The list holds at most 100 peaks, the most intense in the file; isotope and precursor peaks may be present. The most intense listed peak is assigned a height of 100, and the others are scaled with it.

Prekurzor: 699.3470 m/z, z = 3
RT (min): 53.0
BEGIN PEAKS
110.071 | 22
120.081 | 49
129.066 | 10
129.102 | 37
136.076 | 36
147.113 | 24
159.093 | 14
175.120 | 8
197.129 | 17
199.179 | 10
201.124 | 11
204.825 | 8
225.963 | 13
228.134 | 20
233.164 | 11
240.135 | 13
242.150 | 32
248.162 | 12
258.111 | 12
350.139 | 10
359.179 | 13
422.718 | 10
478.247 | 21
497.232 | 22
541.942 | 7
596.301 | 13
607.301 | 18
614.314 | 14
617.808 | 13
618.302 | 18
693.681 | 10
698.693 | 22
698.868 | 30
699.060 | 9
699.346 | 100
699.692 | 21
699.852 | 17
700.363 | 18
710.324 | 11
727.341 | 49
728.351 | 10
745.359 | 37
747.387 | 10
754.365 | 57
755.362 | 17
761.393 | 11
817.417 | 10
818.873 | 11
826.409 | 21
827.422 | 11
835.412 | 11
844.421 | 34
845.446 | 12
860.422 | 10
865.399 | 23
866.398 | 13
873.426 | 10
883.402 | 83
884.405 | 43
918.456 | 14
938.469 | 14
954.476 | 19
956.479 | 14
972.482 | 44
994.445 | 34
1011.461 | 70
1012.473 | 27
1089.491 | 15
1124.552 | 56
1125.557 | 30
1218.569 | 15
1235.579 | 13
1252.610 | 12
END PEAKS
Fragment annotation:
120.081: imm(F)
129.102: y1-H2O
147.113: y1
228.134: internal-VQ
240.135: b2-H2O
242.150: internal-QL
248.162: y2
258.111: internal-QE
422.718: b7(2+)
478.247: y4
497.232: y8-H2O(2+)
596.301: b5-H2O
607.301: y5
614.314: b5
617.808: y10-H2O(2+)
618.302: y10-NH3(2+)
693.681: precursor-NH3(3+)
699.346: precursor(3+)
727.341: b6-H2O
728.351: b6-H2O iso1
745.359: b6
754.365: y6
755.362: y6 iso1
826.409: b7-H2O
844.421: b7
865.399: y7-H2O
866.398: y7-H2O iso1
883.402: y7
884.405: y7 iso1
954.476: b8-H2O
972.482: b8
994.445: y8-NH3
1011.461: y8
1012.473: y8 iso1
1124.552: y9
1125.557: y9 iso1
1235.579: y10-NH3
1252.610: y10
Best match: EKQDLMVQLQEFEETTK [almost certain]
Modified residues: none; Elemental formula: C90H146N22O33S; Calculated monoisotopic mass: 2095.0143 Da; Explained intensity: 70%; Stretches of unproven order: E1-L5, E14-T15

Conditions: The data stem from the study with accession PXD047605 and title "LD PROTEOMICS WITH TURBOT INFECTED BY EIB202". The material is from Scophthalmus maximus. The protein sample was treated with trypsin for digestion. Acquisition details: instrument Q Exactive HF, fragmentation HCD.